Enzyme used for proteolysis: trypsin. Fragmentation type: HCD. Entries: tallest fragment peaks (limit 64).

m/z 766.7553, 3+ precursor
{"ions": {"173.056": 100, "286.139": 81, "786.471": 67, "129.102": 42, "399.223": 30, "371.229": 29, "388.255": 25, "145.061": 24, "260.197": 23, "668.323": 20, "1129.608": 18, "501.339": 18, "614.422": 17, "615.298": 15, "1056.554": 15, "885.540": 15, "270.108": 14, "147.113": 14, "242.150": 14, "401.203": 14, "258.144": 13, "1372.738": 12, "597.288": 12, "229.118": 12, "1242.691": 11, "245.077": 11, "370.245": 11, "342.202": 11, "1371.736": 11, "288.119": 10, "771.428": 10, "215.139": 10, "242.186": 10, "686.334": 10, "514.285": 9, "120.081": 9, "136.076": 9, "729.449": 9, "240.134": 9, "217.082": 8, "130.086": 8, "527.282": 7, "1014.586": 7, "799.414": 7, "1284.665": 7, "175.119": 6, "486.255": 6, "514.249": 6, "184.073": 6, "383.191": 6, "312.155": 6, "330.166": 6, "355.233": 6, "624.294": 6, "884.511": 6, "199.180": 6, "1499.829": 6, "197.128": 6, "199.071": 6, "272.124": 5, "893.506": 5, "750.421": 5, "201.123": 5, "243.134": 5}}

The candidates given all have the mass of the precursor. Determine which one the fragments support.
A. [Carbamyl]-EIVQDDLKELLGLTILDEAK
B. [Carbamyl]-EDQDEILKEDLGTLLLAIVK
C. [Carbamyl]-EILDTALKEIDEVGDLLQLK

Chosen: C ([Carbamyl]-EILDTALKEIDEVGDLLQLK). Matched ions (b and y): 4 for A, 2 for B and 23 for C.

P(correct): 0.99
Ions assigned: 129.102 y(1)-H2O | 130.086 y(1)-NH3 | 145.061 a(1) | 147.113 y(1) | 173.056 b(1) | 199.071 internal DT-H2O | 201.123 internal LD-CO | 215.139 internal EI-CO | 217.082 internal DT | 229.118 internal LD | 242.150 internal LQ | 242.186 y(2)-H2O | 243.134 internal EI | 245.077 internal DE | 258.144 a(2) | 260.197 y(2) | 270.108 internal DTA-H2O | 272.124 internal VGD | 286.139 b(2) | 288.119 internal DTA | 312.155 internal LDT-H2O | 330.166 internal LDT | 342.202 internal ILD | 355.233 internal LLQ | 370.245 y(3)-H2O | 371.229 a(3) | 388.255 y(3) | 399.223 b(3) | 401.203 internal LDTA | 486.255 a(4) | 501.339 y(4) | 514.249 b(4) | 597.288 b(5)-H2O | 614.422 y(5) | 615.298 b(5) | 668.323 b(6)-H2O | 686.334 b(6) | 729.449 y(6) | 750.421 y(13)²⁺ | 771.428 a(7) | 786.471 y(7) | 799.414 b(7) | 885.540 y(8) | 1014.586 y(9) | 1056.554 b(9) | 1129.608 y(10) | 1242.691 y(11) | 1284.665 b(11) | 1371.736 y(12) | 1372.738 y(12) isotope | 1499.829 y(13)